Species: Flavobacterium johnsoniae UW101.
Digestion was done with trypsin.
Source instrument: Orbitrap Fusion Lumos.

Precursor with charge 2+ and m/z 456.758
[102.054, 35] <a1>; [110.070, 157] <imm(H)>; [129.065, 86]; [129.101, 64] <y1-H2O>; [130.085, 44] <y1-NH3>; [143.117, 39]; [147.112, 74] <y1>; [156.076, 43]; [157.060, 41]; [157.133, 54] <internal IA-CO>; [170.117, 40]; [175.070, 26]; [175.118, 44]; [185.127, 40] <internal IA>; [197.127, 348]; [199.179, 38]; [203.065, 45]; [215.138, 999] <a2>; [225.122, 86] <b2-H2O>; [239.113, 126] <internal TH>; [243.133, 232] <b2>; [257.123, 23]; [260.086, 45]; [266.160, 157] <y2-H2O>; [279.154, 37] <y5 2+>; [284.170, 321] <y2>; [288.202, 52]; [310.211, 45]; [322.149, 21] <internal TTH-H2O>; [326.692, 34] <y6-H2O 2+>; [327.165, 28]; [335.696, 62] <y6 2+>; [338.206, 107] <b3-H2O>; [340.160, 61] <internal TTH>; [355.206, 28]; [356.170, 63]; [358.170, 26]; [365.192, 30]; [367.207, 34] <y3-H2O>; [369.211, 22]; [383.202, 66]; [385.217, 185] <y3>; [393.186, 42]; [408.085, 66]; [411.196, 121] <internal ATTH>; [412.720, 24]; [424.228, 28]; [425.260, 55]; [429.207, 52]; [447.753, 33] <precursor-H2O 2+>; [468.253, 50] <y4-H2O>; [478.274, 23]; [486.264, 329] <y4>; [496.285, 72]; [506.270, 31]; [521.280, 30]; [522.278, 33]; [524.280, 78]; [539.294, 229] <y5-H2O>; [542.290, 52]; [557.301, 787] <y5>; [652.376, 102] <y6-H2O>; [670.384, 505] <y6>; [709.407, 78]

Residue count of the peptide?
8 residues long.

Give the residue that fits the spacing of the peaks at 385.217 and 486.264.
Observed 101.047, residue mass 101.048, matched to threonine (T).

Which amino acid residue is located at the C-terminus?
Residue: lysine (K).

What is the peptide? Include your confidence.
- EIIATTHK | 99%

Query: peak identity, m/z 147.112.
mz=147.112; ion=y1; description=the last residue (K), charge 1+

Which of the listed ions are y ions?
y1, y2, y3, y4, y5 and y6.

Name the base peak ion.
Assignment for m/z 215.138: a2, i.e. the first 2 residues (EI), charge 1+, minus CO.

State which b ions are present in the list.
b2.